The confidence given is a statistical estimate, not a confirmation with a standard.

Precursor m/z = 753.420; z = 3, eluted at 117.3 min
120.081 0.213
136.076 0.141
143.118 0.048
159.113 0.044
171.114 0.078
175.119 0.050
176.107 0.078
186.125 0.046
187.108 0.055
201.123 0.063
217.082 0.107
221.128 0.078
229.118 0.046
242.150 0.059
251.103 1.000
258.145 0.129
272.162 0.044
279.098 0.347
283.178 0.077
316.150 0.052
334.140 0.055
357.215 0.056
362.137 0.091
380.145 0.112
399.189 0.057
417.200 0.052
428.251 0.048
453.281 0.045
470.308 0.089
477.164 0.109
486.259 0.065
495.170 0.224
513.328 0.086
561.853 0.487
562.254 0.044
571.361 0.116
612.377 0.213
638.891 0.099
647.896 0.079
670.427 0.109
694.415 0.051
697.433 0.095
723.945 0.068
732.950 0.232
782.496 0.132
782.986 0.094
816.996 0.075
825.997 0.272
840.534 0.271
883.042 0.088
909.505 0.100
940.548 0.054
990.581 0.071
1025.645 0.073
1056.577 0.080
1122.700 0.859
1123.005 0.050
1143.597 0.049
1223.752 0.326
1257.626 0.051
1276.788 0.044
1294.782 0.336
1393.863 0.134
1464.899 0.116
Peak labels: 175.119 [y1], 470.308 [y4], 571.361 [y5], 670.427 [y6], 840.534 [y8], 1025.645 [y9], 513.328 [y9 2+], 1122.700 [y10], 561.853 [y10 2+], 1223.752 [y11], 612.377 [y11 2+], 1294.782 [y12], 647.896 [y12 2+], 1393.863 [y13], 697.433 [y13 2+], 1464.899 [y14], 732.950 [y14 2+], 782.496 [y15 2+], 825.997 [y16 2+], 990.581 [y19 2+], 279.098 [b2], 380.145 [b3], 495.170 [b4], 453.281 [y4-NH3], 1276.788 [y12-H2O], 638.891 [y12-H2O 2+], 723.945 [y14-H2O 2+], 816.996 [y16-H2O 2+], 362.137 [b3-H2O], 477.164 [b4-H2O], 251.103 [a2], 143.118 [VA-CO internal], 159.113 [SV-CO internal], 171.114 [VA internal], 187.108 [SV internal], 201.123 [IS internal], 217.082 [TD internal], 229.118 [DI internal], 242.150 [AVA internal], 258.145 [SVA internal], 272.162 [VAT internal], 283.178 [PK(cam) internal], 316.150 [DIS internal], 357.215 [SVAV internal], 417.200 [TDIS internal], 136.076 [Imm-Y]
Best match: DYTDISVAVATPK(cam)GLVTPVVR (confidence 75%)
Observed mass: 2257.238 Da

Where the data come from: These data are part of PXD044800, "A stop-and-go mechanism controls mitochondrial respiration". Sample: Saccharomyces cerevisiae. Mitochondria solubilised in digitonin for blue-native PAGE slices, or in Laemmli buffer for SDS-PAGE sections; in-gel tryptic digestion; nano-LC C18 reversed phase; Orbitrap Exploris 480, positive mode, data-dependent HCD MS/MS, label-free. Protease for the digest: trypsin. Instrument = Orbitrap Exploris 480.